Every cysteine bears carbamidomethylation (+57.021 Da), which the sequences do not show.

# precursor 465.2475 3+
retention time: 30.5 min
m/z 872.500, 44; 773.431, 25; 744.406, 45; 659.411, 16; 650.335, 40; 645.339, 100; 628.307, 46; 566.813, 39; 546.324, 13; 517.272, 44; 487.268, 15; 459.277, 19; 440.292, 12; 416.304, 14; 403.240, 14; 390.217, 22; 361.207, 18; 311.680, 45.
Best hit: KAW[Trp->Kynurenin]PYVQNDLR (strong, 85%)
Modifications: oxidation to kynurenine on W3
Molecular formula: C63H96N18O18
Theoretical neutral mass: 1392.7150 Da
Precursor error: +4.1 ppm
Backbone bonds with an ion: 6 of 10
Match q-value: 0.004
Observed mass: 1392.721 Da
Interpreted peaks: b_3+ (390.217), y_3+ (403.240), a_4+ (459.277), b_4+ (487.268), y_4+ (517.272), y_5-NH3+ (628.307), y_5+ (645.339), b_5+ (650.335), y_6+ (744.406)

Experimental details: In terms of species, the sample is from Arabidopsis thaliana. Sample conditions: strain: Col-0; time: 2.5 weeks growth; medium: soil, 16 hour photoperiod. Digestion protease: trypsin. Measured on Q Exactive.